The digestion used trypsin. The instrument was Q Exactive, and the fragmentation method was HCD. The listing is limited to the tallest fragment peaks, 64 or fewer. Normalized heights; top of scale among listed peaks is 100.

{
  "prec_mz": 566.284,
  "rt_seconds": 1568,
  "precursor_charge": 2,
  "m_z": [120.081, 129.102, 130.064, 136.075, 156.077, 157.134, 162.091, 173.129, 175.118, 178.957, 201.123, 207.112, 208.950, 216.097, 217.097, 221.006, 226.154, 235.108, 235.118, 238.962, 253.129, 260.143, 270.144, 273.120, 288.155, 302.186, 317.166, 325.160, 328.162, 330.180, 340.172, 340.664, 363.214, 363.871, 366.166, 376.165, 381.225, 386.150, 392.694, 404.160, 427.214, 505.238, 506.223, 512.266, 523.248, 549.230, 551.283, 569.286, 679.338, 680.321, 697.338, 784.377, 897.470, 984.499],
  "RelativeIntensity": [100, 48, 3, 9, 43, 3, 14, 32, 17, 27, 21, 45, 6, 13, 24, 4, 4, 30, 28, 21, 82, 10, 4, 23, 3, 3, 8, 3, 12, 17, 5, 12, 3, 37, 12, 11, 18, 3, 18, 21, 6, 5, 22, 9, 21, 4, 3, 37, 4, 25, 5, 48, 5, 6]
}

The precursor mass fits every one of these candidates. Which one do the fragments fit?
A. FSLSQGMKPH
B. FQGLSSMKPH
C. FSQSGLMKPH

FSLSQGMKPH, labeled A.

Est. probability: 99%
Peak labels: 120.081 -> immonium F, 253.129 -> y2, 784.377 -> y7, 207.112 -> a2, 156.077 -> y1, 569.286 -> y5, 173.129 -> int(SL-CO), 235.108 -> b2, 235.118 -> y2-H2O, 680.321 -> y6-NH3, 217.097 -> b2-H2O, 273.120 -> int(SQG), 201.123 -> int(SL), 404.160 -> int(SQGM), 392.694 -> y7²⁺, 381.225 -> y3, 330.180 -> b3-H2O, 216.097 -> int(SQ), 340.664 -> y6-NH3²⁺, 260.143 -> int(MK), 512.266 -> y4, 317.166 -> int(GMK), 984.499 -> y9, 897.470 -> y8, 697.338 -> y6, 226.154 -> int(KP), 270.144 -> int(SLS-H2O), 363.214 -> y3-H2O, 288.155 -> int(SLS)